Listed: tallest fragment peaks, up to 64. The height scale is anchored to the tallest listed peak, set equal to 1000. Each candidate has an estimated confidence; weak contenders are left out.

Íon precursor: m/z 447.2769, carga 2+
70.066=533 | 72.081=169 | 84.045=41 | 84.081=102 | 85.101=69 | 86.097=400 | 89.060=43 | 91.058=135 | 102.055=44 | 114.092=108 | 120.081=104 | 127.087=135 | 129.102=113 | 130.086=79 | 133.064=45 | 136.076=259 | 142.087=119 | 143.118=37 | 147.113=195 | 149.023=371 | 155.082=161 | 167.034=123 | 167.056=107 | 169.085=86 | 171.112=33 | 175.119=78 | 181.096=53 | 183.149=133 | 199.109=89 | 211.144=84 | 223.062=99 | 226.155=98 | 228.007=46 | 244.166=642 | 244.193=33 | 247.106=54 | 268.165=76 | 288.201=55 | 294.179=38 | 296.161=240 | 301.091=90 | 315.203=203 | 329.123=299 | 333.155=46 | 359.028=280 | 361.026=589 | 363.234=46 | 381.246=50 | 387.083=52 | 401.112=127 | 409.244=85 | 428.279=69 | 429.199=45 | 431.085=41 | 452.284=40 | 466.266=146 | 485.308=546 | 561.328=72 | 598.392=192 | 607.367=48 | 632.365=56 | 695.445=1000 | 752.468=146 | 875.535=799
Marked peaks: 147.11 y1 +K | 244.17 y2 +P | 315.20 y3 +A | 485.31 y5 +GL | 598.39 y6 +L | 695.45 y7 +P | 752.47 y8 +G | 142.09 b1 +[Formyl]-I | 199.11 b2 +G | 296.16 b3 +P | 409.24 b4 +L | 466.27 b5 +G | 129.10 y1-H2O | 130.09 y1-NH3 | 226.16 y2-H2O | 181.10 b2-H2O | 114.09 a1 | 171.11 a2 | 268.17 a3 | 127.09 int(GP-CO) | 155.08 int(GP) | 183.15 int(PL-CO) | 211.14 int(PL) | 452.28 int(PLGLA) | 70.07 immonium P | 84.08 immonium K-NH3 | 86.10 immonium L/I
Matches:
1. [Formyl]-IGPLGLAPK: probable
Mods: formylation on the N-terminus
Calculated monoisotopic mass: 892.5382 Da
Error: +1.2 ppm
Explained intensity: 55%
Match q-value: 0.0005
Measured neutral mass: 892.539 Da
Order not shown by the fragments: none

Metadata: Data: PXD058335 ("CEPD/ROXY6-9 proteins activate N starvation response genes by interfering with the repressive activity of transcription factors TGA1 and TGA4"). Taxon: Arabidopsis thaliana. Roots labeled with 150 µM biotin for 1 h; streptavidin bead enrichment of biotinylated proteins, SDS-PAGE in-gel trypsin digest, C18 StageTip cleanup; nanoLC-MS/MS on Q Exactive HF, DDA top10 HCD. The sample: strain: Col-0; material: root; treatment: biotin 150 µM, 1 h; extract: streptavidin pull-down of biotinylated proteins. The protease here was trypsin. Instrument of acquisition: Q Exactive HF. Fragment m/z values are singly charged equivalents where a charge could be assigned, and as recorded otherwise.